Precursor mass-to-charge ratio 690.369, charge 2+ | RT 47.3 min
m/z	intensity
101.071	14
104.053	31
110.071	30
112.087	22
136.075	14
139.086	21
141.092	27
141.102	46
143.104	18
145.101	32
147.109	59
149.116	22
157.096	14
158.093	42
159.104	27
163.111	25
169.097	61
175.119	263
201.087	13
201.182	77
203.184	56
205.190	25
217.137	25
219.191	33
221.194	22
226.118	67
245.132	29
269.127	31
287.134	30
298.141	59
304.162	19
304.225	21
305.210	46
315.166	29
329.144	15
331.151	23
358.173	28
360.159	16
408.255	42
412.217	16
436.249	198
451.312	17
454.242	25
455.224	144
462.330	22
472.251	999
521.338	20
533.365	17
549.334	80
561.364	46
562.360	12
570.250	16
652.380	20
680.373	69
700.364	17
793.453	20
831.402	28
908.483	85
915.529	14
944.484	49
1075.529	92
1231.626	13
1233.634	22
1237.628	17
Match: [iTRAQ8plex]-MLMLDPAER, 99%
Calculated monoisotopic mass: 1378.7255 Da
Explained intensity: 72%
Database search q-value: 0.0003
Protein match: Peripheral plasma membrane protein CASK (CASK, A0A452EQX2)
Location: 256-264
Taxon: Capra hircus
Residues whose order the peaks leave open: P6-A7
What each peak is:
101.071	14	?
104.053	31	imm(M)
110.071	30	?
112.087	22	imm(R-NH3)
136.075	14	?
139.086	21	?
141.092	27	?
141.102	46	internal PA-CO
143.104	18	?
145.101	32	?
147.109	59	?
149.116	22	?
157.096	14	?
158.093	42	y1-NH3
159.104	27	?
163.111	25	?
169.097	61	internal PA
175.119	263	y1
201.087	13	internal AE
201.182	77	?
203.184	56	?
205.190	25	?
217.137	25	internal LM-CO
219.191	33	?
221.194	22	?
226.118	67	?
245.132	29	internal LM
269.127	31	?
287.134	30	y2-NH3
298.141	59	internal PAE
304.162	19	y2
304.225	21	?
305.210	46	cleaved tag
315.166	29	?
329.144	15	?
331.151	23	?
358.173	28	y3-NH3
360.159	16	internal MLD
408.255	42	a1
412.217	16	?
436.249	198	b1
451.312	17	?
454.242	25	y4-H2O
455.224	144	y4-NH3
462.330	22	?
472.251	999	y4
521.338	20	a2
533.365	17	?
549.334	80	b2
561.364	46	?
562.360	12	?
570.250	16	y5-NH3
652.380	20	a3
680.373	69	b3
700.364	17	y6
793.453	20	b4
831.402	28	y7
908.483	85	b5
915.529	14	?
944.484	49	y8
1075.529	92	?
1231.626	13	?
1233.634	22	?
1237.628	17	?

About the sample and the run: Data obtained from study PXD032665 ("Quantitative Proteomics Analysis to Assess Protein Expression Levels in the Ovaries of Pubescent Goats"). Origin (species): Capra hircus. enzyme=trypsin. The peptides were measured on Q Exactive HF.